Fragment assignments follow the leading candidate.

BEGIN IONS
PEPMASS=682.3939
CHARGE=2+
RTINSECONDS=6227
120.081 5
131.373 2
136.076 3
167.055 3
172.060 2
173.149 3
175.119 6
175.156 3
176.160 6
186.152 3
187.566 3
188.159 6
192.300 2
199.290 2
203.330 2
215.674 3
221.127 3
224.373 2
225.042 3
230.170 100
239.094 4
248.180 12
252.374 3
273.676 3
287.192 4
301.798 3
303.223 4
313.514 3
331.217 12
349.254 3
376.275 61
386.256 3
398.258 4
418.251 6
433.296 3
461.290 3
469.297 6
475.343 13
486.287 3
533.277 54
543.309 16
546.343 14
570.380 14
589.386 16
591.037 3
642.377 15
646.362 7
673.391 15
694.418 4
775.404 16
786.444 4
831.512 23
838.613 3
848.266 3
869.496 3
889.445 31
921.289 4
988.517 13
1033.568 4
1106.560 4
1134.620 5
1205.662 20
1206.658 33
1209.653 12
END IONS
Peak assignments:
230.17	intact tag
303.22	a1
331.22	b1
376.28	y1
418.25	b2
475.34	y2
533.28	b3
589.39	y3
646.36	b4
673.39	precursor-H2O²⁺
775.40	b5
831.51	y5
889.45	b6
988.52	b7
1033.57	y7
Match: (tmt)-TSN(deam)LENVK(tmt)
Confidence in the match: 99%
PTMs: a TMT 6/10/11-plex tag on the N-terminus, deamidation on N3 and a TMT 6/10/11-plex tag on K8
Monoisotopic mass: 1362.7760 Da
Precursor error: -2.0 ppm
Intensity explained: 57%
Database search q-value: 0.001
Species: Homo sapiens

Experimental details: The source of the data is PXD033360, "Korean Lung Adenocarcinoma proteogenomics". The material is from Homo sapiens. Proteins were digested with trypsin. Tandem mass spectra were obtained on Q Exactive by means of HCD fragmentation.